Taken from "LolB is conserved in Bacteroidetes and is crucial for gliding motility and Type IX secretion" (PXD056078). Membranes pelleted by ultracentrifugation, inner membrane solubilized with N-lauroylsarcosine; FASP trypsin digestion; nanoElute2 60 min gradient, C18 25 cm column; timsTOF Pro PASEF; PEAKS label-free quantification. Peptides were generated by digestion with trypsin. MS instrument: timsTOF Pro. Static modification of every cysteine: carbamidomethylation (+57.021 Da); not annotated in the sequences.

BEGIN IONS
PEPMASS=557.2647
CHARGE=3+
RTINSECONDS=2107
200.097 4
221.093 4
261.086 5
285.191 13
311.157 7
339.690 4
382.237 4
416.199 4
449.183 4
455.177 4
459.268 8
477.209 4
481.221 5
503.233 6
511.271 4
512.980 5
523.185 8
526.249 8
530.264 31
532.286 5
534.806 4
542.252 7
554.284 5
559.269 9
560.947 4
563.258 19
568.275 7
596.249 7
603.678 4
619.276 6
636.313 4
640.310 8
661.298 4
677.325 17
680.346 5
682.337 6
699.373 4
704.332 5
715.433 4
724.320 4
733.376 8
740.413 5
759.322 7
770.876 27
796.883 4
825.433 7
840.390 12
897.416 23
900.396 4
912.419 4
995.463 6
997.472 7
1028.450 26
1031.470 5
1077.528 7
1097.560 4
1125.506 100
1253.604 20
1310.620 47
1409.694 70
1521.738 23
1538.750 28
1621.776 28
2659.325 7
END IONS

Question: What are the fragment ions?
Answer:
y4 530.26
y5 +F 677.33
y6 +Y 840.39
y7 +G 897.42
y8 +M 1028.45
y9 +P 1125.51
y9++ 563.26
y10 +K 1253.60
y11 +G 1310.62
y12 +V 1409.69
y13 +E 1538.75
b2 +ME 261.09
internal GY 221.09
internal VGK 285.19
internal PMGY 449.18
internal PMGYFY 759.32

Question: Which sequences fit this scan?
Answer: MEVGKPMGYFYGYK, confident, 99%

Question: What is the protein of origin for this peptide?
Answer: TonB-linked outer membrane protein, SusC/RagA family (SAMN05444388_105177, A0A1M5NZ50), residues 787 to 800.

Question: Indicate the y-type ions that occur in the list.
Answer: y4, y5, y6, y7, y8, y9, y10, y11, y12 and y13.

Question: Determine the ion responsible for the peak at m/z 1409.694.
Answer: Peak at m/z 1409.694, assigned y12: the last 12 residues (VGKPMGYFYGYK), charge 1+.